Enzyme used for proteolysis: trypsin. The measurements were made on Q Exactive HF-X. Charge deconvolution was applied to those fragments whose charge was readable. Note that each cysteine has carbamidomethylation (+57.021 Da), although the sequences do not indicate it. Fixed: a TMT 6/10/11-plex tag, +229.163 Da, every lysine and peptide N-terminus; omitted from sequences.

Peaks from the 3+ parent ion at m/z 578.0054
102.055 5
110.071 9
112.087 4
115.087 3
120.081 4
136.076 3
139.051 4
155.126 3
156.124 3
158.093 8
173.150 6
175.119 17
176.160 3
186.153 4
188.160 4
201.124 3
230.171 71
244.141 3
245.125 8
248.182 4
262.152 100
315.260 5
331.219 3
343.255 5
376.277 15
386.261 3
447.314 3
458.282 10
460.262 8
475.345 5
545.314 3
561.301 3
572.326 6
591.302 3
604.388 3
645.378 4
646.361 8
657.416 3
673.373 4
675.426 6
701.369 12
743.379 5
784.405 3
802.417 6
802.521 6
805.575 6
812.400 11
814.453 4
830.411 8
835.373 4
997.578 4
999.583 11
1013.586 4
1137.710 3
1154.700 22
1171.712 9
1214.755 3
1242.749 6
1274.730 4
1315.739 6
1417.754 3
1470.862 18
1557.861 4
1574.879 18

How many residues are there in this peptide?
The peptide is 11 residues long.

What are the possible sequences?
* LDNEIKALDSR, probability 99%

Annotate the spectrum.
262.152 [y_2]; 230.171 [intact tag]; 1470.862 [b_9]; 175.119 [y_1]; 701.369 [b_4]; 458.282 [b_2]; 1171.712 [b_6]; 158.093 [y_1-NH3]; 245.125 [y_2-NH3]; 1242.749 [b_7]; 572.326 [b_3]; 343.255 [b_1]; 102.055 [immonium E]; 315.260 [a_1]; 814.453 [b_5]; 112.087 [immonium R-NH3]; 1274.730 [y_9]; 673.373 [a_4]; 657.416 [internal KALD]; 561.301 [y_5]; 1214.755 [a_7]; 244.141 [y_2-H2O]